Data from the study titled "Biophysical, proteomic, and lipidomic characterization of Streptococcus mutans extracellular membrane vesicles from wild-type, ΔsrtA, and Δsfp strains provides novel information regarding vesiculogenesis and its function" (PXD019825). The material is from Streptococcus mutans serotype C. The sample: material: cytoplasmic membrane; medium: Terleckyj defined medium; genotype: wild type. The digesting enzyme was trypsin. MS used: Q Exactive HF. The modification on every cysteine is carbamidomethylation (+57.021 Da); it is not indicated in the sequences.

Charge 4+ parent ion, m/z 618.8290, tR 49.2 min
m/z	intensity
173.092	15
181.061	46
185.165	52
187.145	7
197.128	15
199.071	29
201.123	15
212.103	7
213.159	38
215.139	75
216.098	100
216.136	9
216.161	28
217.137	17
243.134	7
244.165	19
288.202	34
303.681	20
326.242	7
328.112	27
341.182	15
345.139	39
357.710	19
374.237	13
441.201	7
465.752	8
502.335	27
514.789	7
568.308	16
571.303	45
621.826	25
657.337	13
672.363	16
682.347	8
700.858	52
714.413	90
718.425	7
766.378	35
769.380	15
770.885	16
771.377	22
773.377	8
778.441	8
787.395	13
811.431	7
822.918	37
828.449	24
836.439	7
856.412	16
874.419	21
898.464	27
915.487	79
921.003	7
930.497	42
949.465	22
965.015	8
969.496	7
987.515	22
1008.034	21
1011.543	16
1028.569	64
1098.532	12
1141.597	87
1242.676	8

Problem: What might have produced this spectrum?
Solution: SQEISSGLDKGQTIISNPDKNLK
Confidence: secure, 99%

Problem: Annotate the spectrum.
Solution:
ion	m/z
int(TI-CO)	187.145
int(TI-H2O)	197.128
b2-NH3	199.071
int(IS)	201.123
int(NP)	212.103
int(TI)	215.139
b2	216.098
int(EI)	243.134
b3-NH3	328.112
int(PDK)	341.182
b3	345.139
y6 2+	357.710
y3	374.237
b4-NH3	441.201
y4	502.335
y9 2+	514.789
int(PDKNL)	568.308
y19 3+	672.363
y6	714.413
b15-NH3 2+	770.885
y14 2+	778.441
y7-NH3	811.431
b16 2+	822.918
y7	828.449
y8-NH3	898.464
y8	915.487
y17 2+	921.003
y19 2+	1008.034
y9-NH3	1011.543
y9	1028.569
b21-NH3 2+	1098.532